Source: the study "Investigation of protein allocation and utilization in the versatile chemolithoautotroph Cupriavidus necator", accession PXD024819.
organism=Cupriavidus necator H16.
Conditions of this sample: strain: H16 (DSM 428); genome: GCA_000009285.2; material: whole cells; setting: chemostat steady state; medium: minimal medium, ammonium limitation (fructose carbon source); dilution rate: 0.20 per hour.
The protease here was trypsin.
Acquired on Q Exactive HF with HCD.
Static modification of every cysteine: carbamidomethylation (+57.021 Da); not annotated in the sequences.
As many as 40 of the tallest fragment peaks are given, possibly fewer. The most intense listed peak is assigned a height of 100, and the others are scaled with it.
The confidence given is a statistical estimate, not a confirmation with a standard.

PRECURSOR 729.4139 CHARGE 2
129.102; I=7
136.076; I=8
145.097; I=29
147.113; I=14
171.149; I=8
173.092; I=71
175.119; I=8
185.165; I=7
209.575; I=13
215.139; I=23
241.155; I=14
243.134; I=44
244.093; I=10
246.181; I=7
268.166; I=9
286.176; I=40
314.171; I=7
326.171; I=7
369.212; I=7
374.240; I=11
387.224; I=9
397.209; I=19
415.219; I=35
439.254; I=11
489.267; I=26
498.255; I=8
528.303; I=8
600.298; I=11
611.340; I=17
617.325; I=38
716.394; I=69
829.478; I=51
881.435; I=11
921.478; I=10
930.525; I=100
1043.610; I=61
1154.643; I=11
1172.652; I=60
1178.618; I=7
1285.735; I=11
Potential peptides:
1. TAIELTLVQDQVK 99%
Elemental formula: C64H112N16O22; Theoretical neutral mass: 1456.8137 Da; Error: -0.3 ppm; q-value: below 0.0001; From protein: Isocitrate dehydrogenase [NAD] (icd3, Q0K2G7); Protein positions: 309-321; Residues whose order the peaks leave open: T1-A2
Ion assignments: 930.525 y8 | 173.092 b2 | 716.394 y6 | 1043.610 y9 | 1172.652 y10 | 829.478 y7 | 243.134 internal IE | 286.176 b3 | 617.325 y5 | 415.219 b4 | 145.097 a2 | 489.267 y4 | 215.139 internal LT | 397.209 b4-H2O | 611.340 b6-H2O | 147.113 y1 | 1154.643 y10-H2O | 1285.735 y11 | 600.298 y5-NH3 | 374.240 y3 | 244.093 internal QD | 268.166 b3-H2O | 387.224 a4 | 528.303 b5 | 246.181 y2 | 129.102 y1-H2O | 314.171 internal AIE